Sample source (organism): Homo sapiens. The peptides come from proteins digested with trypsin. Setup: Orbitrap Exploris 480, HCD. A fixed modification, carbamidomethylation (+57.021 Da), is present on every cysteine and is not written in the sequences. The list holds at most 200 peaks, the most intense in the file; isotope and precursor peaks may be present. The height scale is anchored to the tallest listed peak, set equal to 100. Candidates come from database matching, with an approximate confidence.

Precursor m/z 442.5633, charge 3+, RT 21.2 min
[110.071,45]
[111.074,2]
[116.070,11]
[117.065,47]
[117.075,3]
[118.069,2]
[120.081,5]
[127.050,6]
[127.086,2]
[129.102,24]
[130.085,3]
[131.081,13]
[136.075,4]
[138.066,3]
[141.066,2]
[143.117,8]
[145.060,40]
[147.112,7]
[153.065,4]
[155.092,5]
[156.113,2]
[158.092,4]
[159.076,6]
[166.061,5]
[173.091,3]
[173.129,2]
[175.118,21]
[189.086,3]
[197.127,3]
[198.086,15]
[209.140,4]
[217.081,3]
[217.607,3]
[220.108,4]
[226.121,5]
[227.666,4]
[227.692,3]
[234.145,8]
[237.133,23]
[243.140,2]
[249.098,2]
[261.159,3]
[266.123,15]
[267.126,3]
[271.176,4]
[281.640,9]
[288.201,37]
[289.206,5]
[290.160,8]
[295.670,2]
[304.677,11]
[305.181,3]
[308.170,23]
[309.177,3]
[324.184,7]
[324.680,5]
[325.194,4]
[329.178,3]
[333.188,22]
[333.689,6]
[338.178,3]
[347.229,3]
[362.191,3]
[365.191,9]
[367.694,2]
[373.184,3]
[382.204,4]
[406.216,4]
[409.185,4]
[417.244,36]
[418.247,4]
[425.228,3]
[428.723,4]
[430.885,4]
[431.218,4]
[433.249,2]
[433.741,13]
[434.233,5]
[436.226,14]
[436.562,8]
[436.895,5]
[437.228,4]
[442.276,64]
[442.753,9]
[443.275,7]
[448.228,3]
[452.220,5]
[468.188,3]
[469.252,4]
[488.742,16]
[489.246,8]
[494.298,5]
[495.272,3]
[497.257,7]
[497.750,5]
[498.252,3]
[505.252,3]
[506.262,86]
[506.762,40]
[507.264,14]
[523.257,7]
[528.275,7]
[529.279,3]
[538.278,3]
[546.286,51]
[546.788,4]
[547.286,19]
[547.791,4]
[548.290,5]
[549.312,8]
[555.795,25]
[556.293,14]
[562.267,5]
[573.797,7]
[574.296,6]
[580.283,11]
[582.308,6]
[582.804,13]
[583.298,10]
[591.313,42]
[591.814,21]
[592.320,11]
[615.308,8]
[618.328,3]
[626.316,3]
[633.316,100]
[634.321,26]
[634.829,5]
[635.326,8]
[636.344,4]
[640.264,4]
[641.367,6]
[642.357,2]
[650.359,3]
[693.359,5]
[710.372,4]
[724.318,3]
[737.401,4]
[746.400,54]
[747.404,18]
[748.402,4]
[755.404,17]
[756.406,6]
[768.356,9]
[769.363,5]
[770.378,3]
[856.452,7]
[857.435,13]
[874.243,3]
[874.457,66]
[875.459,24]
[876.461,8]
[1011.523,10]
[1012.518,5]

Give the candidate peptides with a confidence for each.
GSAVHQLSEELR
Confidence in the match: 99%
Alternative assignments: n/a

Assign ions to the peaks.
175.118: y1+; 288.201: y2+; 417.244: y3+; 546.286: y4+; 633.316: y5+; 746.400: y6+; 874.457: y7+; 1011.523: y8+; 506.262: y8++; 555.795: y9++; 591.313: y10++; 145.060: b2+; 452.220: b5+; 580.283: b6+; 693.359: b7+; 158.092: y1-NH3+; 271.176: y2-NH3+; 528.275: y4-H2O+; 615.308: y5-H2O+; 365.191: y6-NH3++; 856.452: y7-H2O+; 857.435: y7-NH3+; 428.723: y7-H2O++; 497.257: y8-H2O++; 497.750: y8-NH3++; 582.308: y10-H2O++; 582.804: y10-NH3++; 626.316: y11-NH3++; 127.050: b2-H2O+; 198.086: b3-H2O+; 217.607: b5-H2O++; 562.267: b6-H2O+; 281.640: b6-H2O++; 338.178: b7-H2O++; 117.065: a2+; 131.081: int SA-CO; 141.066: int SA-H2O; 159.076: int SA; 189.086: int SE-CO; 209.140: int VH-CO; 217.081: int SE; 237.133: int VH; 266.123: int HQ; 308.170: int AVH; 329.178: int QLS; 436.226: int AVHQ; 110.071: imm. H; 111.074: imm. H 13C; 118.069: a2+ 13C; 267.126: int HQ 13C; 289.206: y2+ 13C; 309.177: int AVH 13C; 418.247: y3+ 13C; 437.228: int AVHQ 13C; 498.252: y8-NH3++ 13C; 506.762: y8++ 13C; 507.264: y8++ 13C2; 529.279: y4-H2O+ 13C; 547.286: y4+ 13C; 548.290: y4+ 13C2; 556.293: y9++ 13C; 591.814: y10++ 13C; 592.320: y10++ 13C2; 634.321: y5+ 13C; 635.326: y5+ 13C2; 747.404: y6+ 13C; 748.402: y6+ 13C2; 875.459: y7+ 13C; 876.461: y7+ 13C2; 1012.518: y8+ 13C

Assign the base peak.
For m/z 633.316, the assignment is y5+: the last 5 residues (SEELR), charge 1+.

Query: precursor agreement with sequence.
m/z calculated: 442.5651. Resulting error: -4.1 ppm.